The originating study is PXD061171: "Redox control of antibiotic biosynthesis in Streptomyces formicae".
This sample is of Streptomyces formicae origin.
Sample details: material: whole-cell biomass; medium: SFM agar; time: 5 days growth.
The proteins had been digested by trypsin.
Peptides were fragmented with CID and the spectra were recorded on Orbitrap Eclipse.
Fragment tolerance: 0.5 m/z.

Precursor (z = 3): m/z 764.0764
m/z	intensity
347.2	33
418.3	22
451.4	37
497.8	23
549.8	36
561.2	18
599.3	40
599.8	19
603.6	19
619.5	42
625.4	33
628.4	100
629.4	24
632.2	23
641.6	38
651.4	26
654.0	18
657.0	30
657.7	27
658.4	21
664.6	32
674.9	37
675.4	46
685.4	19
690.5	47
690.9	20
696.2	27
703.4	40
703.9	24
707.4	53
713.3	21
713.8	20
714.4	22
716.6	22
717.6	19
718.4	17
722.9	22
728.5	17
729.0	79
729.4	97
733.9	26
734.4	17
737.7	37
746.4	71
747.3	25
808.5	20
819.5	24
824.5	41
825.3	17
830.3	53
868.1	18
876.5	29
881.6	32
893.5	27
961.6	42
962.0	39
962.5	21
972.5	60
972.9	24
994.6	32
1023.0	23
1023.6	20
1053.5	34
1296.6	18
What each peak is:
m/z 347.2: y3
m/z 418.3: b1
m/z 561.2: y5
m/z 619.5: b10 2+
m/z 628.4: b3
m/z 629.4: b3 isotope
m/z 658.4: y6-NH3
m/z 675.4: y6
m/z 690.5: b11-H2O 2+
m/z 733.9: y14 2+
m/z 746.4: y7
m/z 747.3: y7 isotope
m/z 808.5: b13 2+
m/z 824.5: b5
m/z 876.5: y8-NH3
m/z 881.6: b6
m/z 893.5: y8
m/z 972.5: b16 2+
m/z 994.6: b7
m/z 1023.0: b17 2+
m/z 1053.5: y9
m/z 1296.6: y12
Assignment: [TMTpro]-LPLPVGIGDAC[Carbamidomethyl]FANDVTAR (confidence 99%)
Mods: a TMTpro tag on the N-terminus and carbamidomethylation on C11 | Chemical formula: C95[13C]7H165N25[15N]2O30S | Monoisotopic mass: 2289.2112 Da | Mass error: -1.7 ppm | Share of listed intensity explained: 38% | Backbone bonds with an ion: 12 of 18 | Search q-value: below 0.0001 | Protein: 2-epi-5-epi-valiolone synthase (KY5_0702, A0A291Q1V0) | Position in protein: 368-386 | Protein's organism: Streptomyces formicae | Observed mass: 2289.207 Da